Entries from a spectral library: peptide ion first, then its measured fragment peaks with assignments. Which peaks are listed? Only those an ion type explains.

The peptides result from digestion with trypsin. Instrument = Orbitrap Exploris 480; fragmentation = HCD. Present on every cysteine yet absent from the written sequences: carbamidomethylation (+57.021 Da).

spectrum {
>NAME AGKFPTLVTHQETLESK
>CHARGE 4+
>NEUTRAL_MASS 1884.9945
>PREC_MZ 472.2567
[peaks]
* 101.071 (11) (a_2)
* 102.055 (15) (Imm-E)
* 110.072 (18) (Imm-H)
* 120.081 (57) (b_3-H2O 2+)
* 129.066 (10) (b_2)
* 129.103 (100) (y_1-H2O)
* 130.087 (8) (y_1-NH3)
* 147.113 (13) (y_1)
* 216.134 (4) (y_2-H2O)
* 234.145 (19) (y_2)
* 292.664 (4) (b_6-H2O 2+)
* 333.192 (7) (int(GKF))
* 345.177 (4) (y_3-H2O)
* 404.231 (14) (b_4)
* 467.757 (7) (precursor-H2O 4+)
* 468.004 (6) (precursor-NH3 4+)
* 486.240 (15) (y_8 2+)
* 536.767 (21) (y_9 2+)
* 577.313 (7) (y_5)
* 577.796 (4) (y_10-NH3 2+)
* 584.321 (9) (b_6-H2O)
* 586.302 (24) (y_10 2+)
* 602.330 (12) (b_6)
* 642.844 (16) (y_11 2+)
* 693.363 (4) (y_12 2+)
* 706.363 (6) (y_6)
* 715.411 (5) (b_7)
* 741.897 (11) (y_13 2+)
* 817.406 (4) (y_7-NH3)
* 834.421 (11) (y_7)
* 971.471 (5) (y_8)
* 1072.533 (7) (y_9)
}
Reliability: 0.99